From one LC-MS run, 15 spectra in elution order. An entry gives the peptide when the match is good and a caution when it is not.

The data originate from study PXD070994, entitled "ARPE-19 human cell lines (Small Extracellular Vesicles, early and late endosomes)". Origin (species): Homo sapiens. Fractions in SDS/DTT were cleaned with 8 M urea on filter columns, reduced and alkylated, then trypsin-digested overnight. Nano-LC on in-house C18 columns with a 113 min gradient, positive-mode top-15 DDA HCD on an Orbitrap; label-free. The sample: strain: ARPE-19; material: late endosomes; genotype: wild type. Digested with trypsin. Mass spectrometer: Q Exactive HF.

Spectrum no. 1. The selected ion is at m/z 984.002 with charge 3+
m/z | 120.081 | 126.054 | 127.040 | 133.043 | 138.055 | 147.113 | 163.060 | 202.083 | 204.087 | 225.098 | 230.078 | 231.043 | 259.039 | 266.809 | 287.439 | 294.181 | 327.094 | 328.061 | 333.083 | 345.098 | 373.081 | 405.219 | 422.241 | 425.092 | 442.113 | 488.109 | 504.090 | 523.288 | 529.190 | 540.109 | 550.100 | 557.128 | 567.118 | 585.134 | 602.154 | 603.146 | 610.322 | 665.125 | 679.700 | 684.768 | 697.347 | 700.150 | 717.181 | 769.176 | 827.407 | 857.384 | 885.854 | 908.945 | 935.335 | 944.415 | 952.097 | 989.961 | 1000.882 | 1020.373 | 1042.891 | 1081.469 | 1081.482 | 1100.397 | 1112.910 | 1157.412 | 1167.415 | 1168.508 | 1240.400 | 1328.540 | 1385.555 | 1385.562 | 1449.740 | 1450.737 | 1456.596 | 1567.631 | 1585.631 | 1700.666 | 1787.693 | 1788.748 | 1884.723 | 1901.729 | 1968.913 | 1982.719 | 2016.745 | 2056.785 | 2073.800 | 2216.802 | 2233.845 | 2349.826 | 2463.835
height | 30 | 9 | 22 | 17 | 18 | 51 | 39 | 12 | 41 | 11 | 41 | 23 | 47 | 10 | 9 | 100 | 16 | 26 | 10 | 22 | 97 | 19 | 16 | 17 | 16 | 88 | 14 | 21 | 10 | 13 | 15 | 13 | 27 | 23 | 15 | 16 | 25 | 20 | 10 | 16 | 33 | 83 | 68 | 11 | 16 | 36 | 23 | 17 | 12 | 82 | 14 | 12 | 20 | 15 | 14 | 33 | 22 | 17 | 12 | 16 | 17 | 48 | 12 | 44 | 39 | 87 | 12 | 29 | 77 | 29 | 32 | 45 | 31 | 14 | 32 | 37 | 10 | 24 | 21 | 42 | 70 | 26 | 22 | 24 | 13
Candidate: C(+39.99)DNDNDC(+57.02)GDNSDEAGC(+57.02)SHSC(+57.02)SSTQFK
Match probability: 75%
Neutral mass: 2948.984 Da
Annotation: immonium F 120.081 | immonium C(cam) 133.043 | y1 147.113 | NS internal 202.083 | SH internal 225.098 | DN internal 230.078 | a2 231.043 | b2 259.039 | y2 294.181 | b3 373.081 | y3-17 405.219 | y3 422.241 | b4 488.109 | y4 523.288 | b5-17 585.134 | b5 602.154 | y5 610.322 | y12-17^2+ 684.768 | y6 697.347 | b6-17 700.150 | b6 717.181 | y7 857.384 | y8 944.415 | y9 1081.469 | y10 1168.508 | y11 1328.540 | y12 1385.555 | y13 1456.596 | y14-18 1567.631 | y14 1585.631 | y15 1700.666 | y16 1787.693 | y17-17 1884.723 | y17 1901.729 | y18 2016.745 | y19-17 2056.785 | y19 2073.800 | y20-17 2216.802 | y20 2233.845

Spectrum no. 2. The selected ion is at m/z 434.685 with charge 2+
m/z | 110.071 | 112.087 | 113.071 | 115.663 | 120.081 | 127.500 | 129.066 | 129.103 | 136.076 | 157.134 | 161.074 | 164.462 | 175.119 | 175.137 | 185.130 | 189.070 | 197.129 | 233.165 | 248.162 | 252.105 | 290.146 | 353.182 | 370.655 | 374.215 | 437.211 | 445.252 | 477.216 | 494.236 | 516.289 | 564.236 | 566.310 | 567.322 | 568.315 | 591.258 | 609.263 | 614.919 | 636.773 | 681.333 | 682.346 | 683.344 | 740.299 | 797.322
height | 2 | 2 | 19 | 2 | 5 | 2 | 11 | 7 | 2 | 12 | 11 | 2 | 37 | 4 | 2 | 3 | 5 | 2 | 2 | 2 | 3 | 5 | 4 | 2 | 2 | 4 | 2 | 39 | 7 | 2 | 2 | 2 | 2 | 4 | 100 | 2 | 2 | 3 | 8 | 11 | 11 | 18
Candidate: AGMN(+0.98)GFDR
Match probability: 99%
Molecular formula: C35H53N11O13S; Bond coverage: 7 of 7; Protein match: Very low-density lipoprotein receptor (VLDLR, P98155); Organism: Homo sapiens; Neutral mass: 867.355 Da
Annotation: immonium R-17 112.087 | immonium F 120.081 | b2 129.066 | GM-28 internal 161.074 | y1 175.119 | GM internal 189.070 | y2 290.146 | y6^2+ 370.655 | y3 437.211 | y4 494.236 | y5-18 591.258 | y5 609.263 | y6 740.299 | y7 797.322

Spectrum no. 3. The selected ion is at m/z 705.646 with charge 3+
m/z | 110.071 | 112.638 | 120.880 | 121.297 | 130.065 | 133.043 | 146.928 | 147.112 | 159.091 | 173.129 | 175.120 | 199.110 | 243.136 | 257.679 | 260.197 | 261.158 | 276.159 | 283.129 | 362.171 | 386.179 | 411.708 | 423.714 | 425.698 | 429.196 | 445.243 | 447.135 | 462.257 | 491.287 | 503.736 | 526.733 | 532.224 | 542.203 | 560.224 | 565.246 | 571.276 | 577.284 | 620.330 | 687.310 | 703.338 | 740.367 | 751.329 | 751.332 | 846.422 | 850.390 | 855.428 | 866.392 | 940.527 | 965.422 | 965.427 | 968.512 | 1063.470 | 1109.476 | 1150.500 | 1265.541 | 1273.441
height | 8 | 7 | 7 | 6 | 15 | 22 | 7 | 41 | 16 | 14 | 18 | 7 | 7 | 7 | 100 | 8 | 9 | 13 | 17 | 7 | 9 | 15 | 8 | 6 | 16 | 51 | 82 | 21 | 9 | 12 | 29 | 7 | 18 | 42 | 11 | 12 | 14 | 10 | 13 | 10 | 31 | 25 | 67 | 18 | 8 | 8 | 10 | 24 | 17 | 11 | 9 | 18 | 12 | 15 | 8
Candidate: (+27.99)-HRQDWVDSGC(+57.02)PEESKEK
Match probability: 85%
Molecular formula: C87H131N27O33S; Bond coverage: 11 of 16; Protein match: Plexin domain-containing protein 2 (PLXDC2, Q6UX71); Organism: Homo sapiens; Neutral mass: 2113.916 Da
Annotation: immonium H 110.071 | immonium C(cam) 133.043 | y1 147.112 | immonium W 159.091 | y2 276.159 | b4^2+ 283.129 | y7^2+ 423.714 | b6^2+ 425.698 | y4 491.287 | y8^2+ 503.736 | b8^2+ 526.733 | b4 565.246 | PEESK internal 571.276 | y5 620.330 | b5 751.329 | y7 846.422 | b6 850.390 | b7 965.422 | y9 1063.470 | b9 1109.476 | y10 1150.500 | y11 1265.541

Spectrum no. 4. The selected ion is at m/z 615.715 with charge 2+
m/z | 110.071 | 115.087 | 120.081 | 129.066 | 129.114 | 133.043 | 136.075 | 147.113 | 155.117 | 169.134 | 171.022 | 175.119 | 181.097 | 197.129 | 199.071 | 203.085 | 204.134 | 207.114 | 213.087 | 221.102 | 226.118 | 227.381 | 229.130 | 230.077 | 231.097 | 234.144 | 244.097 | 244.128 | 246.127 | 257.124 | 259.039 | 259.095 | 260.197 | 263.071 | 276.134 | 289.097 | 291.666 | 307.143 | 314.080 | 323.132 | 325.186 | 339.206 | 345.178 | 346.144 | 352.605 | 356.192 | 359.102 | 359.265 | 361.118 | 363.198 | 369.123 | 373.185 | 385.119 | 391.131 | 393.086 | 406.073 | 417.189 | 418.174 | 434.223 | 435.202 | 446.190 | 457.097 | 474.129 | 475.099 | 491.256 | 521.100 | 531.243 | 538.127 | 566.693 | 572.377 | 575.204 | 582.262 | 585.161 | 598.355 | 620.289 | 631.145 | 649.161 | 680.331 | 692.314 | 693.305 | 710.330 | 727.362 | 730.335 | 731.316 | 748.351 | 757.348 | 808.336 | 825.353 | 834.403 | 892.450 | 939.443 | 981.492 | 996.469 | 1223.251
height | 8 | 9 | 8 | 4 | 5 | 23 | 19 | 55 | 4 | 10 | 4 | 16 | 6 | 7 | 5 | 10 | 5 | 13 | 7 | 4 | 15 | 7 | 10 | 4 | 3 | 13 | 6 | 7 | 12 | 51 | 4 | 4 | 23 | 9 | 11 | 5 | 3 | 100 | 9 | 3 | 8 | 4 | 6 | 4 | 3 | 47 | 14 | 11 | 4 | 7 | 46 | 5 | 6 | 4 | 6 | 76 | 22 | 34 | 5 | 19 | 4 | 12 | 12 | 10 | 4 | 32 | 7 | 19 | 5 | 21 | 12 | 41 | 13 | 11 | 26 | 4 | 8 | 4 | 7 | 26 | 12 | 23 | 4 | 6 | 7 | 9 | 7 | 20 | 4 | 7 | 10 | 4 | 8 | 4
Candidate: C(+39.99)DM(+15.99)DQFQC(+57.02)K
Match probability: 75%
Neutral mass: 1229.415 Da
Annotation: immonium F 120.081 | immonium C(cam) 133.043 | y1 147.113 | b2 259.039 | y2 307.143 | M(+15.99)DQ internal 391.131 | b3 406.073 | y3-18 417.189 | y3-17 418.174 | y3 435.202 | b4 521.100 | b5-64 585.161 | b5-18 631.145 | b5 649.161 | y5-17 693.305 | y5 710.330 | y6-17 808.336 | y6 825.353

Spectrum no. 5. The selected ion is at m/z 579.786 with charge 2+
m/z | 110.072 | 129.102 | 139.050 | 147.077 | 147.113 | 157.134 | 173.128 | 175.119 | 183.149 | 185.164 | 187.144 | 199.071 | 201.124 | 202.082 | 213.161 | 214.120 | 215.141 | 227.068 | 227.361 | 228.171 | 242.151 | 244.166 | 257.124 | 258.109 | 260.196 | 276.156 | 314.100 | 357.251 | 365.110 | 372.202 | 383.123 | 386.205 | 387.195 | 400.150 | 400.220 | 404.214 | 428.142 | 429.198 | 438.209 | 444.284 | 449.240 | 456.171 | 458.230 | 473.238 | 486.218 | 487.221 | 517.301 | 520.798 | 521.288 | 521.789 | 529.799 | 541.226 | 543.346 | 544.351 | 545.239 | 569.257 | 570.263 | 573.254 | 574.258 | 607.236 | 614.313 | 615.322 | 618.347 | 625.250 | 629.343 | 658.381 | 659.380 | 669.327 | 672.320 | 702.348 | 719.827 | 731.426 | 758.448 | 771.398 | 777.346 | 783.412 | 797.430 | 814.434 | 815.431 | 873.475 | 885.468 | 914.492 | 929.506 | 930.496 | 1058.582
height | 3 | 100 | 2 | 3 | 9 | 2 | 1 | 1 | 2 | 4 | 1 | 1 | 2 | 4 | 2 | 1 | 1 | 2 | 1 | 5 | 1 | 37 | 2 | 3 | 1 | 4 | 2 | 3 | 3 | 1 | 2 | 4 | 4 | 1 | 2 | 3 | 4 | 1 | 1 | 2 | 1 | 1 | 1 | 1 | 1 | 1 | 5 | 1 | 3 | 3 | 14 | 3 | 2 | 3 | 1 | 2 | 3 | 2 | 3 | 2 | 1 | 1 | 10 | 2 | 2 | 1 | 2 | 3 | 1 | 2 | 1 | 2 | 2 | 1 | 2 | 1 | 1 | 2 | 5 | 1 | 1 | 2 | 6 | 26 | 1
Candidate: ED(-18.01)SNLTLQEK
Match probability: 35%
Close rivals: EDS(-18.01)NLTLQEK (35%); E(-18.01)DSNLTLQEK (15%)
The site of the modification is ambiguous.
Protein match: Ras GTPase-activating-like protein IQGAP1 (IQGAP1, P46940); Organism: Homo sapiens; Neutral mass: 1157.557 Da
Annotation, taking the likeliest candidate: y1-18 129.102 | y1 147.113 | a2 199.071 | b2 227.068 | y2 276.156 | b3 314.100 | y3-18 386.205 | y3-17 387.195 | a4 400.150 | y3 404.214 | b4 428.142 | y4 517.301 | b5 541.226 | y5 618.347 | b6-17 625.250 | y6 731.426 | y8-18 914.492

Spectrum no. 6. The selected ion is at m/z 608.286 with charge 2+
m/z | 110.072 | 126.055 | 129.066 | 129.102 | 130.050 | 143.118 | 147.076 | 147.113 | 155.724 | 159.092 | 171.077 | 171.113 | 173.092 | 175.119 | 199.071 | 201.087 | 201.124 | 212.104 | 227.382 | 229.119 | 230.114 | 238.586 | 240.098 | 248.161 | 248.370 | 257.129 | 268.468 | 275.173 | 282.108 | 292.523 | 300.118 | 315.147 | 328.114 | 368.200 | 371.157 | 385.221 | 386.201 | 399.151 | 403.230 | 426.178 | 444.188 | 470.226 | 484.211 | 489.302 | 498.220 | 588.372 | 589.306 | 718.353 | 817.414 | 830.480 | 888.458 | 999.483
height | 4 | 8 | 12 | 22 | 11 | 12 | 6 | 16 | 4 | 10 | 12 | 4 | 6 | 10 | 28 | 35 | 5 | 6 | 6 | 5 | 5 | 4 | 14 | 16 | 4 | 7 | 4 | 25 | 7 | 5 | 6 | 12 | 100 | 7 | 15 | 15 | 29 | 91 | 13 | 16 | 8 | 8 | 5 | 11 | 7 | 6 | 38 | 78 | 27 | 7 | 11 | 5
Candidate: ESE(-18.01)AVEWQQK
Match probability: 60%
Close rivals: ES(-18.01)EAVEWQQK (15%); E(-18.01)SEAVEWQQK (15%)
The site of the modification is ambiguous.
Protein match: Moesin (MSN, P26038); Organism: Homo sapiens; Neutral mass: 1214.557 Da
Annotation, taking the likeliest candidate: y1-18 129.102 | AV-28 internal 143.118 | y1 147.113 | immonium W 159.092 | AV internal 171.113 | b2-18 199.071 | VE-28 internal 201.124 | VE internal 229.119 | y2 275.173 | a3 300.118 | WQ internal 315.147 | b3 328.114 | a4 371.157 | y3-18 385.221 | y3-17 386.201 | b4 399.151 | y3 403.230 | EWQ-18 internal 426.178 | EWQ internal 444.188 | a5 470.226 | b5 498.220 | y4 589.306 | y5 718.353 | y6 817.414 | y7 888.458 | y8 999.483

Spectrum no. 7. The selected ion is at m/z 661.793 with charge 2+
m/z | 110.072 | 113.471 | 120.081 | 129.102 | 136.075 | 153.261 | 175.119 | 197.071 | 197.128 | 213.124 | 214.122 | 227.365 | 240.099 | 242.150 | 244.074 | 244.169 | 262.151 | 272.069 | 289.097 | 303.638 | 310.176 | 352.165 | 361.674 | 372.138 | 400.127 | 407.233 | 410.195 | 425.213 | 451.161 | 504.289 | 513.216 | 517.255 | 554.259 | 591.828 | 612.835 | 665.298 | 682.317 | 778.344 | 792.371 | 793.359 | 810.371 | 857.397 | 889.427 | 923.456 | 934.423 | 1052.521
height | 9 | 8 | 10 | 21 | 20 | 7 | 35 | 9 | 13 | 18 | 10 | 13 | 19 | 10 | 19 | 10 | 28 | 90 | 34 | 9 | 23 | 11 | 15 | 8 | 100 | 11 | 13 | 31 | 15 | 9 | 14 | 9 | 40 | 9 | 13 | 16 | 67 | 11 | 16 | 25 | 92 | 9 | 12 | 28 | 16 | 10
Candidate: C(+57.02)QQ(-17.03)LQQEYSR
Match probability: 65%
Close rivals: C(+57.02)Q(-17.03)QLQQEYSR (5%)
The site of the modification is ambiguous.
Neutral mass: 1321.571 Da
Annotation, taking the likeliest candidate: immonium Y 136.075 | y1 175.119 | QQ(-17.03) internal 240.099 | LQ internal 242.150 | y2 262.151 | b2-17 272.069 | b2 289.097 | a3 372.138 | b3 400.127 | y3 425.213 | b4 513.216 | y4 554.259 | y5-17 665.298 | y5 682.317 | y6-18 792.371 | y6-17 793.359 | y6 810.371 | y7 923.456

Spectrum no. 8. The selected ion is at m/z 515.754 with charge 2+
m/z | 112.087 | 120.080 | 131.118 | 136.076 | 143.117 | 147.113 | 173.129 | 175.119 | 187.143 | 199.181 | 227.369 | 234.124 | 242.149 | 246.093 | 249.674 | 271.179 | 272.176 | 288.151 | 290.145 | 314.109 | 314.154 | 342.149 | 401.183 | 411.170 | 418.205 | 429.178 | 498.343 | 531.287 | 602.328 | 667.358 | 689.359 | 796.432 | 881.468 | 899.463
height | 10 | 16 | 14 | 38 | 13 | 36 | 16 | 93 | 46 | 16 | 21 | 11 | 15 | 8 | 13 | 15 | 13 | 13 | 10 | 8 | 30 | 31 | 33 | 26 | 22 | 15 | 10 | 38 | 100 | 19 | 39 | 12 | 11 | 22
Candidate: MN(-17.03)LSAIQDR
Match probability: 60%
Neutral mass: 1029.493 Da
Annotation: immonium R-17 112.087 | y1 175.119 | IQ internal 242.149 | y2 290.145 | a3 314.154 | b3 342.149 | y3-17 401.183 | b4-18 411.170 | y3 418.205 | b4 429.178 | y4 531.287 | y5 602.328 | y6 689.359 | y8 899.463

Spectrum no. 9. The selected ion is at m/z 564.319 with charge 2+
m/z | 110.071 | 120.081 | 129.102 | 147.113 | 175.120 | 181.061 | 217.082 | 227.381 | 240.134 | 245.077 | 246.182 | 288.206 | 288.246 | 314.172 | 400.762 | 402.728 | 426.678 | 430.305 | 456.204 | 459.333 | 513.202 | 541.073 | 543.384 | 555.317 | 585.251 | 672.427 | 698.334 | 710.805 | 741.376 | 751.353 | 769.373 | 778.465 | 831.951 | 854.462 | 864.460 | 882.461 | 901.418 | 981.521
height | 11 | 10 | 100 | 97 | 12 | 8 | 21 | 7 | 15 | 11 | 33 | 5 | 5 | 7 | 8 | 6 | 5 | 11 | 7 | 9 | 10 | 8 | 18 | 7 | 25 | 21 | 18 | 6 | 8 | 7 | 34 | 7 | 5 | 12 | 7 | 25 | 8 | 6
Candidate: ESE(-18.01)KELALVK
Match probability: 35%
Close rivals: E(-18.01)SEKELALVK (25%); ES(-18.01)EKELALVK (25%)
The site of the modification is ambiguous.
Protein match: Cation-dependent mannose-6-phosphate receptor (M6PR, P20645); Organism: Homo sapiens; Neutral mass: 1126.623 Da
Annotation, taking the likeliest candidate: y1-18 129.102 | y1 147.113 | b2 217.082 | E(-18.01)K internal 240.134 | y2 246.182 | ELA internal 314.172 | y7^2+ 400.762 | y4 430.305 | b4 456.204 | y5 543.384 | prec-18^2+ 555.317 | b5 585.251 | y6 672.427 | b6 698.334 | a7 741.376 | b7-18 751.353 | b7 769.373 | a8 854.462 | b8 882.461 | b9 981.521

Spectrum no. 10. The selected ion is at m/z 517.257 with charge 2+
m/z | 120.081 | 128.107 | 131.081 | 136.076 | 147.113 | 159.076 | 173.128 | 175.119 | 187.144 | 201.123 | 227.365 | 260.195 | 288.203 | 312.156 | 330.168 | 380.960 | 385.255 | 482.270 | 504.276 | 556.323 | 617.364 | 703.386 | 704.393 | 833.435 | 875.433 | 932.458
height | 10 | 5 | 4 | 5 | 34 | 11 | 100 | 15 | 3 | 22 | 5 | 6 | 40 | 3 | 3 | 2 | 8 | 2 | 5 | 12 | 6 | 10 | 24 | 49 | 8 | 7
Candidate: TGGDFGNPLR
Match probability: 99%
Molecular formula: C44H68N14O15; Bond coverage: 7 of 9; Protein match: Ras-related protein Rab-6A (RAB6A, P20340); Organism: Homo sapiens; Neutral mass: 1032.499 Da
Annotation: immonium F 120.081 | a2 131.081 | b2 159.076 | y1 175.119 | y2 288.203 | y3 385.255 | y4-17 482.270 | y5 556.323 | y6 703.386 | y8 875.433 | y9 932.458

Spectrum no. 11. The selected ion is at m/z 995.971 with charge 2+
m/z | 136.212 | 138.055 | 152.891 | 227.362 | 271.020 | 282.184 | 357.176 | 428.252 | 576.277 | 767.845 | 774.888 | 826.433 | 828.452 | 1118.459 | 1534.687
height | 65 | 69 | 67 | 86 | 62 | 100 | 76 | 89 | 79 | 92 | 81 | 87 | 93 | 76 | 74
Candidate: ENLGQGWM(+15.99)TQ(+0.98)KHERMK at M+1
Match probability: 15%
Close rivals: ENLGQ(+0.98)GWM(+15.99)TQKHERMK at M+1 (15%); EN(+0.98)LGQGWM(+15.99)TQKHERMK at M+1 (10%); ENLGQGWM(+15.99)TQKHERMK at M+2 (5%)
Deamidation and a 13C precursor both add about 1 Da.
Neutral mass: 1989.927 Da (M+1 peak)
Annotation, taking the likeliest candidate: b3 357.176 | y6 828.452

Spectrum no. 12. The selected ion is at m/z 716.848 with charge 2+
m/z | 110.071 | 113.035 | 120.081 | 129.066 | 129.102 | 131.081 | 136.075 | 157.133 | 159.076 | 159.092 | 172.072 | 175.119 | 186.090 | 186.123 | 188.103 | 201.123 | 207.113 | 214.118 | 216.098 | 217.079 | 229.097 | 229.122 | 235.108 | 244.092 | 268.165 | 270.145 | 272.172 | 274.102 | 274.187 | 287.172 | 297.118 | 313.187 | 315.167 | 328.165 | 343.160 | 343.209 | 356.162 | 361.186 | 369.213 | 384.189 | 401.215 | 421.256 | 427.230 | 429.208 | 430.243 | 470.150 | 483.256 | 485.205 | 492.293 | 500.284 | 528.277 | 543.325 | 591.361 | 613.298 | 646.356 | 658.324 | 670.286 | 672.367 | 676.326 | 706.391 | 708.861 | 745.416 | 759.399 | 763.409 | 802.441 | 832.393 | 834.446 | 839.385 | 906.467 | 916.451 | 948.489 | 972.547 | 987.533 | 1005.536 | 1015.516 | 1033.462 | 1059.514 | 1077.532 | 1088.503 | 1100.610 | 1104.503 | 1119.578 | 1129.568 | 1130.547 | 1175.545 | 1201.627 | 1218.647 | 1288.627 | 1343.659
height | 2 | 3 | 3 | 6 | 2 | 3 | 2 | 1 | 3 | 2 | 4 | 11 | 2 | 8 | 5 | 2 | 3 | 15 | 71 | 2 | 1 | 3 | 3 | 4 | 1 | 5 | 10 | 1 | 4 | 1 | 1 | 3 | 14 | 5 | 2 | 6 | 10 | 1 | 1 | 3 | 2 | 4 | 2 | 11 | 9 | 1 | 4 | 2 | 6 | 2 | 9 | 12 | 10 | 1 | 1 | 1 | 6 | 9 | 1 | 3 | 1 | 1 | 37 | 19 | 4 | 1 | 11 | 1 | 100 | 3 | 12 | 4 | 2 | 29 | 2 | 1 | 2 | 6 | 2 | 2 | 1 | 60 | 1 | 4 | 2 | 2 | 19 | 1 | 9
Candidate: C(+39.99)LVENAGDVAFVR
Match probability: 70%
Neutral mass: 1431.681 Da
Annotation: immonium F 120.081 | y1 175.119 | y2 274.187 | a3 328.165 | b3 356.162 | y3 421.256 | b4 485.205 | y4 492.293 | y5 591.361 | b6 670.286 | y6 706.391 | y7 763.409 | y8 834.446 | y9 948.489 | y10-18 1059.514 | y10 1077.532

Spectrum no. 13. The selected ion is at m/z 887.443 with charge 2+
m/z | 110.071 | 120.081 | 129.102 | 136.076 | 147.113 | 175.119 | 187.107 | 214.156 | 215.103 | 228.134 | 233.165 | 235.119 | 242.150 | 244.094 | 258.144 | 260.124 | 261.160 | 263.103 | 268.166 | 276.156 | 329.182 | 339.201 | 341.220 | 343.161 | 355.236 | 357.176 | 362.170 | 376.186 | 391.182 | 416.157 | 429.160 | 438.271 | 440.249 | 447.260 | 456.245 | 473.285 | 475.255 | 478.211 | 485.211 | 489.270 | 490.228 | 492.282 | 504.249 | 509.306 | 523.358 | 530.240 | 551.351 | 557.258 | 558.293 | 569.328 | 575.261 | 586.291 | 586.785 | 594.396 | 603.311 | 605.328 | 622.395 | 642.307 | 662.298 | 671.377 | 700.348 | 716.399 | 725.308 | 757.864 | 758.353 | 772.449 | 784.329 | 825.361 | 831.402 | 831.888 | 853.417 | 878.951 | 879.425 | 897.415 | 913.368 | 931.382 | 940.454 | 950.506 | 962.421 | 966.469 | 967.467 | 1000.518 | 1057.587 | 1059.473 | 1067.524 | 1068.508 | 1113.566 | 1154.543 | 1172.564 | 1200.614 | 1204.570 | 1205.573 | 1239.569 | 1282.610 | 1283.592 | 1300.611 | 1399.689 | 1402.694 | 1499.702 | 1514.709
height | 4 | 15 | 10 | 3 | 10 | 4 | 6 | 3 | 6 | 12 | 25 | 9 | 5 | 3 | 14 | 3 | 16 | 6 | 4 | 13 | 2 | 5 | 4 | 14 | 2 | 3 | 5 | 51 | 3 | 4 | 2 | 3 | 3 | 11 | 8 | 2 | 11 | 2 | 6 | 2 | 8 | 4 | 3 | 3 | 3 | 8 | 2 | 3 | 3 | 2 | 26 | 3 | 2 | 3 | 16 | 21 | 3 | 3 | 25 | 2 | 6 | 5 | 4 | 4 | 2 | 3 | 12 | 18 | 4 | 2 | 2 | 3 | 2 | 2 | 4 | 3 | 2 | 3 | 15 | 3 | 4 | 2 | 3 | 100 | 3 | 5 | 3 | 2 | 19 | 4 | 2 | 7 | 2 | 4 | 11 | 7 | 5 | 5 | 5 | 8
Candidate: no confident match
Neutral mass: 1772.871 Da

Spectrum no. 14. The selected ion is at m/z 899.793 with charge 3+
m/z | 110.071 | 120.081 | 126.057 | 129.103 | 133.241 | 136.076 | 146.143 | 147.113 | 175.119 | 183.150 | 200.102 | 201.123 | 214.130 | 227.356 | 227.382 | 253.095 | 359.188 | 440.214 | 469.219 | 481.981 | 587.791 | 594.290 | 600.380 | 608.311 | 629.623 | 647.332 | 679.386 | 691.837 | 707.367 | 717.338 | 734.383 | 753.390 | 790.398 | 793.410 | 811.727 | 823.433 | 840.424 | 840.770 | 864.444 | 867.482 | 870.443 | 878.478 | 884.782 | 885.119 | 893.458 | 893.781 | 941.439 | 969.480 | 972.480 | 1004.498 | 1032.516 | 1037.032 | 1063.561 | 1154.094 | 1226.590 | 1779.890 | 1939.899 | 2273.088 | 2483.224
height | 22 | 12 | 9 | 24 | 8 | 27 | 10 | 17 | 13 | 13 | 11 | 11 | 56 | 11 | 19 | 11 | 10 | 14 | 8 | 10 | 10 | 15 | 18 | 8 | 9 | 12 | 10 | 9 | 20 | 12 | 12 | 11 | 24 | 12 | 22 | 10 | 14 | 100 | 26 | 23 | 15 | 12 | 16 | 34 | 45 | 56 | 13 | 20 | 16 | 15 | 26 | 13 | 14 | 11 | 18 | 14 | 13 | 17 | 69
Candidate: GRPLAEESEQERLLGGTRTPINDAS at M+1
Match probability: 85%
Molecular formula: C111H186N36O42; Bond coverage: 8 of 24; Protein match: Solute carrier family 35 member F6 (SLC35F6, Q8N357); Organism: Homo sapiens; Neutral mass: 2696.357 Da (M+1 peak)
Annotation: b2 214.130 | PIND internal 440.214 | b12^2+ 691.837 | y7 717.338 | b7 753.390 | b8 840.424 | y16^2+ 864.444 | prec-18^3+ 893.458 | prec-17^3+ 893.781 | b9 969.480 | y18^2+ 972.480 | b19-17^2+ 1032.516 | y19^2+ 1037.032 | y21 2273.088 | y23 2483.224

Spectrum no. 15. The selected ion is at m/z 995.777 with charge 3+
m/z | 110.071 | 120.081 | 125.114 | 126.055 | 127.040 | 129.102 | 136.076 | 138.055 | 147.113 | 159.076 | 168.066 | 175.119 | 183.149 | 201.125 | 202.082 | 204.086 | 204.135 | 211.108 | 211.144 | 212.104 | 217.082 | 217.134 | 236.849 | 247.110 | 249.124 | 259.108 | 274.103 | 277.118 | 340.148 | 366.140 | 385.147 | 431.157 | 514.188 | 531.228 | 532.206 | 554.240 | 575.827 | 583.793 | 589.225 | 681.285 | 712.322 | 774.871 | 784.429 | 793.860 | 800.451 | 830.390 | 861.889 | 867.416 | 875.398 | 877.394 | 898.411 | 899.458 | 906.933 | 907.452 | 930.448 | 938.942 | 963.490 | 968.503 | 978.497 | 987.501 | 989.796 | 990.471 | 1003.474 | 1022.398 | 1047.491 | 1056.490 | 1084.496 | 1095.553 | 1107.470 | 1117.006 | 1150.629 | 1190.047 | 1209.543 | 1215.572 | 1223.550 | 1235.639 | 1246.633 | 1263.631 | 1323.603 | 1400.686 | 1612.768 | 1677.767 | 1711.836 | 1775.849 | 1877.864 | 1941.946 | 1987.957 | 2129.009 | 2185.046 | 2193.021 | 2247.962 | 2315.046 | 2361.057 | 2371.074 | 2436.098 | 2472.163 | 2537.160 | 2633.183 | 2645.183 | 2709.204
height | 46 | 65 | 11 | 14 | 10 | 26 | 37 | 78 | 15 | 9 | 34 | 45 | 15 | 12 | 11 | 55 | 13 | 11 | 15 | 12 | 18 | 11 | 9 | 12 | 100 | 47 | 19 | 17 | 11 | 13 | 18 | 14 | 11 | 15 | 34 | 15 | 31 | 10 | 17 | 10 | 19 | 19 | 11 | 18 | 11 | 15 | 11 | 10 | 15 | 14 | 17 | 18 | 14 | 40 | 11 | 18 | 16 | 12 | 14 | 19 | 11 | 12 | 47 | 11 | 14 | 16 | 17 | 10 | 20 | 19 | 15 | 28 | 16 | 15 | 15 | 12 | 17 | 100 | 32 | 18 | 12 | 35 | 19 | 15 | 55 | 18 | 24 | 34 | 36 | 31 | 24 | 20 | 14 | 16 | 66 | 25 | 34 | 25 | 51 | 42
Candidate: EFGDTGEGWETVEM(+15.99)HPAYTEEELRR at M+1
Match probability: 90%
Molecular formula: C128H186N34O47S; Bond coverage: 9 of 24; Protein match: Nucleobindin-1 (NUCB1, Q02818); Organism: Homo sapiens; Neutral mass: 2984.309 Da (M+1 peak)
Annotation: immonium H 110.071 | immonium F 120.081 | immonium Y 136.076 | y1 175.119 | a2 249.124 | b2-18 259.108 | GDT internal 274.103 | b2 277.118 | b4-18 431.157 | b5-18 532.206 | y9^2+ 583.793 | b6-18 589.225 | y13-17^2+ 830.390 | y15-17^2+ 930.448 | y15^2+ 938.942 | y16^2+ 1003.474 | y8 1095.553 | y20-17^2+ 1209.543 | y10 1263.631 | y11 1400.686 | y13-64 1612.768 | y14-64 1711.836 | y14 1775.849 | y16-18 1987.957 | y19-17 2361.057 | y22-18 2633.183